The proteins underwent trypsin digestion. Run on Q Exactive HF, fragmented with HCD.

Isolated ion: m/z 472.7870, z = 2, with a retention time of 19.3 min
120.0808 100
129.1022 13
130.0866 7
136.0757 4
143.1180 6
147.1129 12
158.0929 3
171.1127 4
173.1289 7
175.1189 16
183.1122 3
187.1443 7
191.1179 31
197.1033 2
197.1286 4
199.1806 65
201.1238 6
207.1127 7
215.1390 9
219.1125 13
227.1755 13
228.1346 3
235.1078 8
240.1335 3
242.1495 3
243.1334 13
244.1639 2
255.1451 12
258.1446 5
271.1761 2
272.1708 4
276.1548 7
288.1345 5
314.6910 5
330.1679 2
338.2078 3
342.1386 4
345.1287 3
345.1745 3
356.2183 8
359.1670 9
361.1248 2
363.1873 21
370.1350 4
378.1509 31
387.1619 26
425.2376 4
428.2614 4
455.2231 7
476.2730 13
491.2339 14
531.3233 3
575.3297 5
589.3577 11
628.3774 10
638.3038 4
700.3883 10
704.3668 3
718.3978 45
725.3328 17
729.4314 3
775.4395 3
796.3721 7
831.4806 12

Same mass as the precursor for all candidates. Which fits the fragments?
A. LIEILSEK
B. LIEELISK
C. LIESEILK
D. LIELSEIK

A fits best.

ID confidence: 99%
Explained peaks:
y1-H2O	129.1022
y1-NH3	130.0866
y1	147.1129
a2	199.1806
b2	227.1755
y2-H2O	258.1446
y2	276.1548
int. LSE	330.1679
b3-H2O	338.2078
y3-H2O	345.1745
b3	356.2183
y3	363.1873
y4	476.2730
y5	589.3577
y6-H2O	700.3883
y6	718.3978
y7	831.4806